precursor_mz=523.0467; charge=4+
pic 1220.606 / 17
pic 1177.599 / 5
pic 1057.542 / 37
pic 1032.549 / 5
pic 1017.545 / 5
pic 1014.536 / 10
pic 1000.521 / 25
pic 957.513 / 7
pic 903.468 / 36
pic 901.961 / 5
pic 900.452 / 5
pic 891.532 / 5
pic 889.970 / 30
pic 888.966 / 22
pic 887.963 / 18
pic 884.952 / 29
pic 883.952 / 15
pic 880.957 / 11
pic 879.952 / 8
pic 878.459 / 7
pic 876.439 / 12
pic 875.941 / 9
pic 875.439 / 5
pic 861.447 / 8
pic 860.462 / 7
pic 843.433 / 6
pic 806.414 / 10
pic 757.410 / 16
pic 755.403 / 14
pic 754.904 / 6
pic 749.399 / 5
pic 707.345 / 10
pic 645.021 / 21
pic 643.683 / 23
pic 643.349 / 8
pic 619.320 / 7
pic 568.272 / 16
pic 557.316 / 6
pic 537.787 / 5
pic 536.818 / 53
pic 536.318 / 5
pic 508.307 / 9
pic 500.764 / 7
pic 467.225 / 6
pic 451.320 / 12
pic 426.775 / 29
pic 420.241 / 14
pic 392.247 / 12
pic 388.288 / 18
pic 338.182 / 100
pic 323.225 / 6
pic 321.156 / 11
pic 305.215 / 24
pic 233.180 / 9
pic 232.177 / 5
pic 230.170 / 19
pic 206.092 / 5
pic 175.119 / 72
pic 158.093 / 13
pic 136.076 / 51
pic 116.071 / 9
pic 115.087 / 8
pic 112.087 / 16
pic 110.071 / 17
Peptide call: [+304.2071]-DK[+304.2071]YGPPVRTEYR, 99%
Formula: C82[13C]14H151N21[15N]4O26; Theoretical neutral mass: 2088.1613 Da; Precursor mass error: -1.7 ppm; Bonds covered: 8 of 11; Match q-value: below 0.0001; Order taken from the database: P5-R8
Interpreted peaks:
- 112.087: Imm-R-NH3
- 136.076: Imm-Y
- 158.093: y1-NH3
- 175.119: y1
- 305.215: cleaved tag
- 321.156: y2-NH3
- 338.182: y2
- 392.247: a1
- 420.241: b1
- 426.775: b2(2+)
- 467.225: y3
- 500.764: y8-NH3(2+)
- 508.307: b3(2+)
- 536.818: b4(2+)
- 537.787: y9(2+)
- 557.316: y11(3+)
- 568.272: y4
- 619.320: y10(2+)
- 707.345: y5-NH3
- 806.414: y6-NH3
- 903.468: y7-NH3
- 1000.521: y8-NH3
- 1017.545: y8
- 1057.542: y9-NH3
- 1220.606: y10-NH3

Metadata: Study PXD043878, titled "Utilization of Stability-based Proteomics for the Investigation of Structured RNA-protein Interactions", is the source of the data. The origin of the sample is Homo sapiens. The sample: strain: LNCaP; material: nuclear lysate. Protease used: trypsin. Acquired on Orbitrap Exploris 480 with HCD.